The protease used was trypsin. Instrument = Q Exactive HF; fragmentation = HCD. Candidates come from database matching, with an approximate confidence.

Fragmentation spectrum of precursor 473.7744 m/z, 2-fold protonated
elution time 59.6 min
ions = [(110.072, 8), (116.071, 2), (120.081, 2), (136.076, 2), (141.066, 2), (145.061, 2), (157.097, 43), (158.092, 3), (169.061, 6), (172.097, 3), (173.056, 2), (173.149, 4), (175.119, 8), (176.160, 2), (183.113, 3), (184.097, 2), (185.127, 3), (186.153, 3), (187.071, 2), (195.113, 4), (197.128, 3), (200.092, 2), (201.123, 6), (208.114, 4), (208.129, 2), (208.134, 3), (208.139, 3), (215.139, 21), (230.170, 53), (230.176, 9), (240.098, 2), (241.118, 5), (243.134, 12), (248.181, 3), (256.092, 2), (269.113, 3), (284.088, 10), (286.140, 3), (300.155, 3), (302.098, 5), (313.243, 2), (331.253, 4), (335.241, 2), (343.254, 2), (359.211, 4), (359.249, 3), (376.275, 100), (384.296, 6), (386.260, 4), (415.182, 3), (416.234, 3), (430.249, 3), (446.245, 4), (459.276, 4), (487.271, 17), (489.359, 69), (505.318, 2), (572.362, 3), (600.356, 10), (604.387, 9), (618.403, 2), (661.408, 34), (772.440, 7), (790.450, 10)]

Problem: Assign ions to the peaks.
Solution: 169.061 (b2-H2O) | 187.071 (b2) | 230.170 (whole tag) | 286.140 (int GLD) | 300.155 (b3) | 359.249 (y1-NH3) | 376.275 (y1) | 415.182 (b4)

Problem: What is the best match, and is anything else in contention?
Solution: [Acetyl]-SGLDGVK[TMT6plex]
Confidence: 0.95

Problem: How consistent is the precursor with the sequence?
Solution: A theoretical m/z of 473.7740 puts the error at +0.9 ppm.